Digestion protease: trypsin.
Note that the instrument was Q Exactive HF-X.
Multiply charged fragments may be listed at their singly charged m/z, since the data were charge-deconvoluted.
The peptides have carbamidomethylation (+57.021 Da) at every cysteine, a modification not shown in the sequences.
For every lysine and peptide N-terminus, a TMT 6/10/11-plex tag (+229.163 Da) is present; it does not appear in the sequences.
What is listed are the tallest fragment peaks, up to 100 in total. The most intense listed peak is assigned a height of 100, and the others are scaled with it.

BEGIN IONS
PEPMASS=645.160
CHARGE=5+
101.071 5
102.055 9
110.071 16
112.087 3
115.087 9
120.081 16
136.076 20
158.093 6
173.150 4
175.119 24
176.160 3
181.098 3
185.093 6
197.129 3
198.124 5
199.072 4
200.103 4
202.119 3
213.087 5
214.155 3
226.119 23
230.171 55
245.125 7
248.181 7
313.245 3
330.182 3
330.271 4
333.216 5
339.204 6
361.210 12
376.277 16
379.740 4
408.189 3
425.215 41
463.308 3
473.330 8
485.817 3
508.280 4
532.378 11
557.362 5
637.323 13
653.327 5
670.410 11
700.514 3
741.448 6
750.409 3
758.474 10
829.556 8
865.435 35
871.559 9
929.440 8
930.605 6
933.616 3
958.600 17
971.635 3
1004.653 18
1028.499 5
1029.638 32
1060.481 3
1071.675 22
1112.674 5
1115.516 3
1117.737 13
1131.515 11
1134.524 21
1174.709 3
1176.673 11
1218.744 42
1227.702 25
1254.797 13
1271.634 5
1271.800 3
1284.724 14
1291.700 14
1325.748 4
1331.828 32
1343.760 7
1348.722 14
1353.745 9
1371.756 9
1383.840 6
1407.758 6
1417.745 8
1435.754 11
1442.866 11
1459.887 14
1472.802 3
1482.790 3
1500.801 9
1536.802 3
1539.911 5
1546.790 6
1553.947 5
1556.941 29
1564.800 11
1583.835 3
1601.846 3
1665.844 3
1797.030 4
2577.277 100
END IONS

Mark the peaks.
- 101.071: imm(Q)
- 102.055: imm(E)
- 112.087: imm(R-NH3)
- 120.081: imm(F)
- 158.093: y1-NH3
- 175.119: y1
- 230.171: whole tag
- 339.204: PQL internal
- 379.740: y4^2
- 485.817: y6^2
- 532.378: y2
- 700.514: b2
- 741.448: y4-NH3
- 758.474: y4
- 829.556: b3
- 871.559: y5
- 930.605: a4
- 958.600: b4
- 1029.638: b5
- 1071.675: y7
- 1112.674: b6-CH4SO
- 1176.673: b6
- 1218.744: y8
- 1227.702: b7-CH4SO
- 1284.724: b8-CH4SO
- 1291.700: b7
- 1331.828: y9
- 1348.722: b8
- 1371.756: b9-CH4SO
- 1407.758: a9
- 1417.745: b9-H2O
- 1435.754: b9
- 1442.866: y10-NH3
- 1459.887: y10
- 1500.801: b10-CH4SO
- 1536.802: a10
- 1539.911: y11-NH3
- 1546.790: b10-H2O
- 1556.941: y11
- 1564.800: b10
- 1601.846: b11-CH4SO
- 1665.844: b11

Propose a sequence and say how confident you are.
KIEEAM(ox)DGSETPQLFTVLPEKR (confident)

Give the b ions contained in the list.
b2, b3, b4, b5, b6, b7, b8, b9, b10 and b11.